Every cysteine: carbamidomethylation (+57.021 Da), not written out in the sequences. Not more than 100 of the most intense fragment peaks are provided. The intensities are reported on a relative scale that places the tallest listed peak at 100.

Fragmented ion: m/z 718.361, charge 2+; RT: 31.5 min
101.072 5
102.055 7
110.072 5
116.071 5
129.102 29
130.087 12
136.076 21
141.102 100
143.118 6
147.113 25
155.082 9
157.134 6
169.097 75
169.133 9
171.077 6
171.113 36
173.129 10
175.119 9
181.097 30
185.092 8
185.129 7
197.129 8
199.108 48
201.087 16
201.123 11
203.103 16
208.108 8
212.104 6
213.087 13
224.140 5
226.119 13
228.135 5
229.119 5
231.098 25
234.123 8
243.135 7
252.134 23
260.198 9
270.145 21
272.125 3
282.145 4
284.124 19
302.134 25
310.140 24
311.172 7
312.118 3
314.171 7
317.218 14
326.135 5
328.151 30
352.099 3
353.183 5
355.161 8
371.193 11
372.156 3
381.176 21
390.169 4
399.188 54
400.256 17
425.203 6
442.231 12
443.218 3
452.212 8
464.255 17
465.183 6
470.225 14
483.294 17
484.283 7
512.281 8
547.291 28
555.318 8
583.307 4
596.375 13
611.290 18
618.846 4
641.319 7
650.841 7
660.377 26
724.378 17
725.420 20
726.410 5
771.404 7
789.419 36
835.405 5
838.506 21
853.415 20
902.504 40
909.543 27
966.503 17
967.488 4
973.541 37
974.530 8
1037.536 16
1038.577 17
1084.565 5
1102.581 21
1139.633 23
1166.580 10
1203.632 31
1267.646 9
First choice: APTEALEIM(+15.99)M(+15.99)GLK, probability 99%
Formula: C61H106N14O21S2
Calculated mass: 1434.7098 Da
From protein: Microtubule-associated protein (MAP4, A0ABI8AQJ9)
Position in protein: 237-249
Protein's organism: Felis catus
Precursor neutral mass: 1434.707 Da
Matched peaks: immonium E (102.055) | y1-18 (129.102) | y1-17 (130.087) | a2 (141.102) | y1 (147.113) | b2 (169.097) | b3-18 (252.134) | y2 (260.198) | b3 (270.145) | internal-TEA-18 (284.124) | internal-TEA (302.134) | internal-PTE-18 (310.140) | internal-EAL (314.171) | y3 (317.218) | internal-PTE (328.151) | internal-M(+15.99)M(+15.99)G (352.099) | a4 (371.193) | internal-EIM(+15.99)-18 (372.156) | b4-18 (381.176) | internal-EIM(+15.99) (390.169) | b4 (399.188) | y4-64 (400.256) | a5 (442.231) | b5-18 (452.212) | y4 (464.255) | internal-IM(+15.99)M(+15.99)G (465.183) | b5 (470.225) | y5-64 (547.291) | a6 (555.318) | b6 (583.307) | y5 (611.290) | internal-PTEALE (641.319) | y6-64 (660.377) | y6 (724.378) | y7-64 (789.419) | y7-18 (835.405) | y7 (853.415) | y8-64 (902.504) | y8 (966.503) | y9-64 (973.541) | y9 (1037.536) | y10-64 (1102.581) | y10 (1166.580) | y11-64 (1203.632)

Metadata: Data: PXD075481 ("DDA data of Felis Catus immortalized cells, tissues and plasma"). The specimen is from Felis catus. The sample: material: brain tissue; health: healthy. The proteins underwent trypsin digestion. Mass spectrometer Q Exactive HF, fragmentation HCD.